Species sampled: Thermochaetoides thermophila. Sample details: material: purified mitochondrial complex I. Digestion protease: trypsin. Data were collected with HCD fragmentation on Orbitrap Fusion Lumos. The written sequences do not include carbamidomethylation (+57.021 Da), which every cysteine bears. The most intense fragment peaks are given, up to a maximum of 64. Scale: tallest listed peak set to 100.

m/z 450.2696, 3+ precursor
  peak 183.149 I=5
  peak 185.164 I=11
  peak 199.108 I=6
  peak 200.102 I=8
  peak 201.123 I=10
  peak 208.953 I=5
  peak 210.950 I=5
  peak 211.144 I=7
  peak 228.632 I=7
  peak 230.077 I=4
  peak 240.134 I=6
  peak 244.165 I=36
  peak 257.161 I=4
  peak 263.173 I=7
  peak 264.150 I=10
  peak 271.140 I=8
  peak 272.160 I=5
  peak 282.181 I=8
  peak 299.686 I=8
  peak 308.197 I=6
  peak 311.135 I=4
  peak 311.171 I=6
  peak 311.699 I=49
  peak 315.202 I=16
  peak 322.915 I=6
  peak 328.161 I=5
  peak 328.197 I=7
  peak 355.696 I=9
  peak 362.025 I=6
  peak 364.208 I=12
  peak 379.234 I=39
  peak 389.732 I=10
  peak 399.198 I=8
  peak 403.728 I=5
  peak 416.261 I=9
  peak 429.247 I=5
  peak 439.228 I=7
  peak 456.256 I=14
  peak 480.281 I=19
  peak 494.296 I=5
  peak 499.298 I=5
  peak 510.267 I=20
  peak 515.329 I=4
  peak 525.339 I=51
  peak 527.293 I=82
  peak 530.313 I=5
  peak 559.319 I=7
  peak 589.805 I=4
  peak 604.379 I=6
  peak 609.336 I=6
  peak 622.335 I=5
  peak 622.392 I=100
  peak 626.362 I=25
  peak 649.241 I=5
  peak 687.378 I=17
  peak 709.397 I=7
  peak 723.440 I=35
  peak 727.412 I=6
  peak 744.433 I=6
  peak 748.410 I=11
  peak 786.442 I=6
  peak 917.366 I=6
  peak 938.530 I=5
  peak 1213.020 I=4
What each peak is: 244.165 = y2 +PK, 315.202 = y3 +A, 525.339 = y5 +PL, 263.173 = y5²⁺, 622.392 = y6 +P, 311.699 = y6²⁺, 723.440 = y7 +T, 257.161 = b2 +KQ, 328.197 = b3 +A, 456.256 = b4 +Q, 228.632 = b4²⁺, 527.293 = b5 +A, 264.150 = b5²⁺, 626.362 = b6 +V, 727.412 = b7 +T, 364.208 = b7²⁺, 240.134 = b2-NH3, 311.171 = b3-NH3, 439.228 = b4-NH3, 510.267 = b5-NH3, 609.336 = b6-NH3, 709.397 = b7-H2O, 355.696 = b7-NH3²⁺, 403.728 = b8-H2O²⁺, 499.298 = a5, 183.149 = internal PL-CO, 199.108 = internal TP, 200.102 = internal QA, 201.123 = internal VT, 211.144 = internal PL, 271.140 = internal AQA, 272.160 = internal AVT, 282.181 = internal PLA, 308.197 = internal PPL, 328.161 = internal QAQ, 379.234 = internal PPLA, 399.198 = internal QAQA
Proposed peptides: {"KQAQAVTPPLAPK": "99%"}
Mods: none; Formula: C61H105N17O17; Explained intensity: 78%; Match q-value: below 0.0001; From protein: Uncharacterized protein (CTHT_0070530, G0SHM2); Observed mass: 1347.787 Da; Order not fixed by the main ion series: K1-Q2, P9-L10, P12-K13